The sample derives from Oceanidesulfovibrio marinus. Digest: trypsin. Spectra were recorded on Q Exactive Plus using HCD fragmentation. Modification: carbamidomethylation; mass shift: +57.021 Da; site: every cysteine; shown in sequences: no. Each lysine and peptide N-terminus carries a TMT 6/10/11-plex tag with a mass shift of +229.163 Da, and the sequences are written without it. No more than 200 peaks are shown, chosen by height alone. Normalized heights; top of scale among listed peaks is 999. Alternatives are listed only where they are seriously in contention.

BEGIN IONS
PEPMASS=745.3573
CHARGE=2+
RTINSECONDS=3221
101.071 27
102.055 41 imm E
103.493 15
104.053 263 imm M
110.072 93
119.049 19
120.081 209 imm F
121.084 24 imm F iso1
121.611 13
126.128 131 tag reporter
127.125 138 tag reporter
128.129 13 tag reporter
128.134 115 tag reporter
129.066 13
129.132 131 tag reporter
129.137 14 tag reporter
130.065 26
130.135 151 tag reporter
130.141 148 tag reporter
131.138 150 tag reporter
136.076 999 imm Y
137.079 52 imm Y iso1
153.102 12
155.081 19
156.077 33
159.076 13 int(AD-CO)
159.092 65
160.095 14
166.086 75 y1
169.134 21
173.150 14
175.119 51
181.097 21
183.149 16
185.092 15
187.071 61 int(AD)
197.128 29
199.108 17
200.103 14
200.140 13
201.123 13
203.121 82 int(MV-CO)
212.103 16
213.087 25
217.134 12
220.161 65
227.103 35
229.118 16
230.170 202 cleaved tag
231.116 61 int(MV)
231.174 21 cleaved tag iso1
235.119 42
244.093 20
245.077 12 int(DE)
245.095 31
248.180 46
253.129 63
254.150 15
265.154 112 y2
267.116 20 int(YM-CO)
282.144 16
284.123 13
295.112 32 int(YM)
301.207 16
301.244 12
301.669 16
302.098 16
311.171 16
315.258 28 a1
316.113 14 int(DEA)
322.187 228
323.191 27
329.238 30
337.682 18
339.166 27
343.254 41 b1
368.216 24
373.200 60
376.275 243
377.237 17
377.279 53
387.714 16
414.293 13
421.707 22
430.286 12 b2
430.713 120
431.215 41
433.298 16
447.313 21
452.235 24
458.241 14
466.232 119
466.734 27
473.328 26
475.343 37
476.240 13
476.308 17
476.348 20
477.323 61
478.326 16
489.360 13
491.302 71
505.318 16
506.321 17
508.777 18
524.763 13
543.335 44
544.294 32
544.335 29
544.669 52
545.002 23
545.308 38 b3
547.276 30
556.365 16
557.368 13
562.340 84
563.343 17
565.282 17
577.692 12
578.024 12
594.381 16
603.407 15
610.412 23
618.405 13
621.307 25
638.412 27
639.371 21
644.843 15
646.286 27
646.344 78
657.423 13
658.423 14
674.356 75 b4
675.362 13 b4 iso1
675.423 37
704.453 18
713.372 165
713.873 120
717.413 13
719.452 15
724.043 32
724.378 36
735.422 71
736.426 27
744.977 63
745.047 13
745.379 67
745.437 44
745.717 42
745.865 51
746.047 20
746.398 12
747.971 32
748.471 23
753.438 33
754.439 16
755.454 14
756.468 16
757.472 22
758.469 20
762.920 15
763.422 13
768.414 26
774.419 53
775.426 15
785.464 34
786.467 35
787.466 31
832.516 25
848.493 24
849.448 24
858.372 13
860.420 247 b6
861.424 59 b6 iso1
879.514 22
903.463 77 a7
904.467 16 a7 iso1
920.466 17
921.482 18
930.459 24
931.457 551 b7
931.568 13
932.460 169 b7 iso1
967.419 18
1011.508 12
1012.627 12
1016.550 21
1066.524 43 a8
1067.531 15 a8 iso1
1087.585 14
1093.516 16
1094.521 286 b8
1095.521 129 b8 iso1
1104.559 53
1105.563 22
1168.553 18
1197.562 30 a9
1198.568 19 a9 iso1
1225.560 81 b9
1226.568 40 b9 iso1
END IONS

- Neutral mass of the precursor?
  1488.700 Da, which is the difference m/z − 1.00728 multiplied by 2.

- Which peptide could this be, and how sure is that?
  LSDEADAYMVF
Reliability: secure